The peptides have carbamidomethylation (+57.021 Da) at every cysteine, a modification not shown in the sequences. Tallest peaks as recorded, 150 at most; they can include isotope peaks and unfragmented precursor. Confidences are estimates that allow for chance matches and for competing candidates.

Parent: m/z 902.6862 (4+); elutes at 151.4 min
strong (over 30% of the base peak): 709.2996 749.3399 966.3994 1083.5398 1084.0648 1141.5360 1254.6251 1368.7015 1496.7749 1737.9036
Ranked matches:
  FGEM[+15.9949]EVWALEAYGASNVLQEILTYKSDDVTGR, 0.90
Calculated mass: 3606.7188 Da; Matched intensity: 83%; Bonds covered: 8 of 31; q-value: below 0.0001; Protein match: DNA-directed RNA polymerase subunit beta (rpoB, Q8DS46); Position in protein: 1071-1102; Residues the ladder does not order: F1-V6, W7-A8, L9-Y12, G13-V17, L18-Q19, E20-I21, T23-K25, S26-R32
Marked peaks: 1083.54 is y20^2, 966.40 is b8, 1141.54 is y10, 749.34 is y7, 709.30 is b6, 1737.90 is y15, 1496.77 is y13, 1254.63 is y11

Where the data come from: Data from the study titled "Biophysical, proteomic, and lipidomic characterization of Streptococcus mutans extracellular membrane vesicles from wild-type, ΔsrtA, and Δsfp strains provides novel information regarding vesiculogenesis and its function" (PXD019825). The sample analysed here came from Streptococcus mutans serotype C. Conditions of this sample: material: cytoplasmic membrane; medium: Terleckyj defined medium; genotype: srtA deletion. For digestion, trypsin was used. The instrument in this experiment was Q Exactive HF.